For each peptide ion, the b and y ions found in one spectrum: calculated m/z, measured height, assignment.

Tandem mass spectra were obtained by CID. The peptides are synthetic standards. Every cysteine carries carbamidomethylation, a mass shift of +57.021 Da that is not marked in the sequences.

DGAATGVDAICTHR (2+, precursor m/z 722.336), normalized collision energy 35
#1 244.093 / 9 "b3+"
#2 312.178 / 6 "y2+"
#3 315.130 / 4 "b4+"
#4 413.226 / 13 "y3+"
#5 416.178 / 7 "b5+"
#6 473.199 / 4 "b6+"
#7 486.240 / 2 "y8++"
#8 514.751 / 12 "y9++"
#9 565.275 / 46 "y10++"
#10 572.267 / 10 "b7+"
#11 573.256 / 61 "y4+"
#12 600.793 / 34 "y11++"
#13 635.280 / 1 "b13++"
#14 636.312 / 8 "y12++"
#15 664.822 / 68 "y13++"
#16 686.340 / 30 "y5+"
#17 687.294 / 19 "b8+"
#18 757.377 / 52 "y6+"
#19 758.332 / 27 "b9+"
#20 871.416 / 8 "b10+"
#21 872.404 / 100 "y7+"
#22 971.473 / 21 "y8+"
#23 1028.494 / 63 "y9+"
#24 1031.446 / 3 "b11+"
#25 1129.542 / 29 "y10+"
#26 1132.494 / 2 "b12+"
#27 1200.579 / 5 "y11+"
#28 1269.553 / 6 "b13+"
#29 1271.616 / 1 "y12+"

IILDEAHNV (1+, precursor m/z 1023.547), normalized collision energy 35
#1 369.188 / 27 "y3+"
#2 440.225 / 8 "y4+"
#3 455.286 / 1 "b4+"
#4 569.268 / 13 "y5+"
#5 584.329 / 1 "b5+"
#6 655.366 / 10 "b6+"
#7 684.295 / 10 "y6+"
#8 792.425 / 66 "b7+"
#9 797.379 / 22 "y7+"
#10 906.468 / 100 "b8+"
#11 910.463 / 3 "y8+"

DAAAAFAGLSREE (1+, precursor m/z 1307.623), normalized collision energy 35
#1 400.183 / 1 "b5+"
#2 433.204 / 1 "y3+"
#3 520.236 / 1 "y4+"
#4 547.251 / 1 "b6+"
#5 618.288 / 1 "b7+"
#6 633.320 / 1 "y5+"
#7 675.310 / 1 "b8+"
#8 690.342 / 2 "y6+"
#9 761.379 / 2 "y7+"
#10 788.394 / 1 "b9+"
#11 875.426 / 1 "b10+"
#12 908.447 / 2 "y8+"
#13 979.484 / 2 "y9+"
#14 1031.527 / 7 "b11+"
#15 1050.521 / 2 "y10+"
#16 1121.559 / 3 "y11+"
#17 1160.569 / 9 "b12+"
#18 1192.596 / 100 "y12+"

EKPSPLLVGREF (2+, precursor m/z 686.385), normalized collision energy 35
#1 258.145 / 1 "b2+"
#2 295.129 / 1 "y2+"
#3 355.198 / 1 "b3+"
#4 383.229 / 1 "b7++"
#5 417.248 / 1 "y7++"
#6 442.230 / 4 "b4+"
#7 451.230 / 1 "y3+"
#8 461.274 / 1 "b9++"
#9 465.774 / 14 "y8++"
#10 508.251 / 26 "y4+"
#11 509.290 / 6 "y9++"
#12 539.282 / 1 "b5+"
#13 539.324 / 1 "b10++"
#14 557.816 / 46 "y10++"
#15 603.846 / 9 "b11++"
#16 607.320 / 19 "y5+"
#17 621.864 / 20 "y11++"
#18 652.366 / 1 "b6+"
#19 720.404 / 13 "y6+"
#20 765.451 / 2 "b7+"
#21 833.488 / 2 "y7+"
#22 864.519 / 3 "b8+"
#23 921.540 / 1 "b9+"
#24 930.541 / 32 "y8+"
#25 1017.573 / 6 "y9+"
#26 1077.641 / 1 "b10+"
#27 1114.625 / 100 "y10+"
#28 1206.684 / 1 "b11+"

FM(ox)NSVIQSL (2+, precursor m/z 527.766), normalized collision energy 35
#1 219.134 / 77 "y2+"
#2 295.111 / 5 "b2+"
#3 347.193 / 92 "y3+"
#4 409.154 / 6 "b3+"
#5 460.277 / 89 "y4+"
#6 559.345 / 5 "y5+"
#7 595.254 / 83 "b5+"
#8 646.377 / 4 "y6+"
#9 708.339 / 100 "b6+"
#10 760.420 / 4 "y7+"
#11 836.397 / 98 "b7+"
#12 907.455 / 5 "y8+"
#13 923.429 / 40 "b8+"

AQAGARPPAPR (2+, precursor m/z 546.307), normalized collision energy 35
#1 175.119 / 6 "y1+"
#2 200.103 / 16 "b2+"
#3 269.161 / 1 "y5++"
#4 271.140 / 6 "b3+"
#5 272.172 / 6 "y2+"
#6 278.154 / 1 "b6++"
#7 326.680 / 1 "b7++"
#8 328.162 / 1 "b4+"
#9 343.209 / 1 "y3+"
#10 347.211 / 2 "y6++"
#11 375.206 / 1 "b8++"
#12 382.730 / 3 "y7++"
#13 399.199 / 4 "b5+"
#14 411.241 / 5 "y8++"
#15 440.262 / 4 "y4+"
#16 446.759 / 11 "y9++"
#17 459.251 / 1 "b10++"
#18 510.789 / 5 "y10++"
#19 537.314 / 100 "y5+"
#20 555.300 / 29 "b6+"
#21 652.353 / 1 "b7+"
#22 693.415 / 2 "y6+"
#23 749.405 / 1 "b8+"
#24 764.453 / 1 "y7+"
#25 820.442 / 19 "b9+"
#26 821.474 / 11 "y8+"
#27 892.511 / 5 "y9+"
#28 917.495 / 10 "b10+"

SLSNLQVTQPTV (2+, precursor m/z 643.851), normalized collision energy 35
#1 201.123 / 1 "b2+"
#2 219.134 / 5 "y2+"
#3 288.155 / 1 "b3+"
#4 316.187 / 100 "y3+"
#5 402.198 / 3 "b4+"
#6 444.245 / 24 "y4+"
#7 515.282 / 30 "b5+"
#8 545.293 / 39 "y5+"
#9 643.341 / 1 "b6+"
#10 644.361 / 1 "y6+"
#11 742.409 / 41 "b7+"
#12 772.420 / 33 "y7+"
#13 843.457 / 19 "b8+"
#14 885.504 / 3 "y8+"
#15 971.516 / 95 "b9+"
#16 999.547 / 2 "y9+"
#17 1068.568 / 1 "b10+"
#18 1086.579 / 1 "y10+"
#19 1169.616 / 3 "b11+"

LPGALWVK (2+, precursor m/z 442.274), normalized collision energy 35
#1 147.113 / 4 "y1+"
#2 211.144 / 16 "b2+"
#3 246.181 / 2 "y2+"
#4 268.166 / 2 "b3+"
#5 273.176 / 1 "y4++"
#6 337.205 / 1 "y6++"
#7 339.203 / 5 "b4+"
#8 432.261 / 5 "y3+"
#9 452.287 / 2 "b5+"
#10 545.345 / 12 "y4+"
#11 616.382 / 5 "y5+"
#12 638.366 / 2 "b6+"
#13 673.403 / 100 "y6+"
#14 737.434 / 9 "b7+"
#15 770.456 / 50 "y7+"

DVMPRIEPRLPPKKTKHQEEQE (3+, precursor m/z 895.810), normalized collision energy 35
#1 276.119 / 1 "y2+"
#2 300.152 / 1 "b5++"
#3 346.143 / 1 "b3+"
#4 400.164 / 1 "y6++"
#5 405.162 / 1 "y3+"
#6 421.215 / 1 "b7++"
#7 443.196 / 1 "b4+"
#8 464.212 / 1 "y7++"
#9 514.736 / 1 "y8++"
#10 534.204 / 1 "y4+"
#11 547.792 / 11 "b9++"
#12 599.297 / 4 "b5+"
#13 604.334 / 3 "b10++"
#14 652.861 / 3 "b11++"
#15 662.263 / 6 "y5+"
#16 691.357 / 2 "y11++"
#17 701.387 / 1 "b12++"
#18 712.381 / 6 "b6+"
#19 739.884 / 2 "y12++"
#20 765.435 / 16 "b13++"
#21 796.426 / 4 "y13++"
#22 799.322 / 23 "y6+"
#23 829.482 / 15 "b14++"
#24 841.424 / 100 "b7+"
#25 874.476 / 11 "y14++"
#26 880.006 / 4 "b15++"
#27 923.003 / 86 "y15++"
#28 927.417 / 4 "y7+"
#29 938.476 / 1 "b8+"
#30 944.053 / 47 "b16++"
#31 987.524 / 2 "y16++"
#32 1012.583 / 21 "b17++"
#33 1028.464 / 7 "y8+"
#34 1044.066 / 2 "y17++"
#35 1076.612 / 13 "b18++"
#36 1094.578 / 1 "b9+"
#37 1141.134 / 8 "b19++"
#38 1156.559 / 5 "y9+"
#39 1205.655 / 11 "b20++"
#40 1207.662 / 1 "b10+"
#41 1236.163 / 2 "y20++"
#42 1284.654 / 1 "y10+"
#43 1285.697 / 1 "y21++"
#44 1304.714 / 2 "b11+"
#45 1381.707 / 1 "y11+"
#46 1401.767 / 1 "b12+"
#47 1478.760 / 5 "y12+"
#48 1529.862 / 1 "b13+"
#49 1591.844 / 1 "y13+"
#50 1844.998 / 1 "y15+"
#51 1974.040 / 1 "y16+"

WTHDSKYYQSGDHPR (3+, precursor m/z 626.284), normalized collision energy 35
#1 175.119 / 1 "y1+"
#2 205.119 / 2 "y3++"
#3 213.100 / 1 "b3++"
#4 272.172 / 11 "y2+"
#5 288.134 / 5 "b2+"
#6 291.143 / 1 "y5++"
#7 314.130 / 2 "b5++"
#8 334.659 / 3 "y6++"
#9 378.177 / 1 "b6++"
#10 398.688 / 4 "y7++"
#11 409.231 / 52 "y3+"
#12 425.193 / 7 "b3+"
#13 459.709 / 4 "b7++"
#14 480.220 / 9 "y8++"
#15 540.220 / 10 "b4+"
#16 541.241 / 14 "b8++"
#17 561.752 / 14 "y9++"
#18 581.279 / 21 "y5+"
#19 627.252 / 1 "b5+"
#20 648.786 / 3 "b10++"
#21 668.311 / 39 "y6+"
#22 669.315 / 39 "y11++"
#23 677.297 / 3 "b11++"
#24 726.829 / 57 "y12++"
#25 734.810 / 23 "b12++"
#26 755.347 / 4 "b6+"
#27 795.358 / 100 "y13++"
#28 796.370 / 24 "y7+"
#29 803.339 / 11 "b13++"
#30 845.882 / 25 "y14++"
#31 851.866 / 3 "b14++"
#32 918.410 / 2 "b7+"
#33 959.433 / 6 "y8+"
#34 1081.474 / 3 "b8+"
#35 1122.496 / 7 "y9+"
#36 1209.532 / 1 "b9+"
#37 1250.591 / 1 "y10+"

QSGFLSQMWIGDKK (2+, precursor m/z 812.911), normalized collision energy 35
#1 273.119 / 3 "b3+"
#2 275.208 / 41 "y2+"
#3 390.235 / 12 "y3+"
#4 420.188 / 6 "b4+"
#5 439.234 / 7 "y7++"
#6 447.256 / 33 "y4+"
#7 503.263 / 8 "y8++"
#8 533.272 / 15 "b5+"
#9 560.340 / 31 "y5+"
#10 603.321 / 27 "y10++"
#11 620.304 / 21 "b6+"
#12 676.855 / 20 "y11++"
#13 705.366 / 68 "y12++"
#14 739.858 / 62 "b13++"
#15 746.420 / 58 "y6+"
#16 748.362 / 100 "b7+"
#17 748.882 / 100 "y13++"
#18 877.460 / 33 "y7+"
#19 879.403 / 7 "b8+"
#20 1005.519 / 26 "y8+"
#21 1065.482 / 13 "b9+"
#22 1092.551 / 61 "y9+"
#23 1178.566 / 13 "b10+"
#24 1205.635 / 21 "y10+"
#25 1235.588 / 10 "b11+"
#26 1350.615 / 24 "b12+"
#27 1352.703 / 13 "y11+"
#28 1409.725 / 7 "y12+"
#29 1478.710 / 9 "b13+"
#30 1496.757 / 9 "y13+"

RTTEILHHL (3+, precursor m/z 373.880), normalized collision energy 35
#1 132.102 / 16 "y1+"
#2 135.084 / 1 "y2++"
#3 180.106 / 1 "b3++"
#4 203.614 / 5 "y3++"
#5 244.627 / 3 "b4++"
#6 258.156 / 6 "b2+"
#7 260.156 / 32 "y4++"
#8 269.161 / 23 "y2+"
#9 301.169 / 5 "b5++"
#10 316.698 / 42 "y5++"
#11 357.711 / 17 "b6++"
#12 359.204 / 31 "b3+"
#13 381.219 / 1 "y6++"
#14 406.220 / 60 "y3+"
#15 426.240 / 4 "b7++"
#16 482.267 / 2 "y8++"
#17 488.246 / 100 "b4+"
#18 494.770 / 38 "b8++"
#19 519.304 / 68 "y4+"
#20 601.330 / 44 "b5+"
#21 632.388 / 14 "y5+"
#22 714.414 / 2 "b6+"
#23 761.430 / 1 "y6+"
#24 851.473 / 4 "b7+"

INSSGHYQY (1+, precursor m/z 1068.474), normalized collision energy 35
#1 310.140 / 1 "y2+"
#2 315.166 / 1 "b3+"
#3 402.198 / 1 "b4+"
#4 459.220 / 1 "b5+"
#5 473.203 / 2 "y3+"
#6 596.279 / 38 "b6+"
#7 610.262 / 12 "y4+"
#8 667.283 / 9 "y5+"
#9 754.315 / 12 "y6+"
#10 759.342 / 77 "b7+"
#11 841.348 / 31 "y7+"
#12 887.401 / 100 "b8+"
#13 955.390 / 7 "y8+"

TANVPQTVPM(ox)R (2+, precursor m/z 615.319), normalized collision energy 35
#1 173.092 / 1 "b2+"
#2 175.119 / 1 "y1+"
#3 287.135 / 13 "b3+"
#4 310.165 / 1 "y5++"
#5 322.154 / 1 "y2+"
#6 374.195 / 1 "y6++"
#7 386.203 / 34 "b4+"
#8 419.207 / 60 "y3+"
#9 422.721 / 10 "y7++"
#10 472.255 / 2 "y8++"
#11 483.256 / 1 "b5+"
#12 518.276 / 4 "y4+"
#13 529.277 / 7 "y9++"
#14 564.795 / 1 "y10++"
#15 619.323 / 1 "y5+"
#16 712.362 / 3 "b7+"
#17 747.382 / 1 "y6+"
#18 811.431 / 38 "b8+"
#19 844.435 / 100 "y7+"
#20 908.484 / 1 "b9+"
#21 943.503 / 3 "y8+"
#22 1055.519 / 1 "b10+"
#23 1057.546 / 1 "y9+"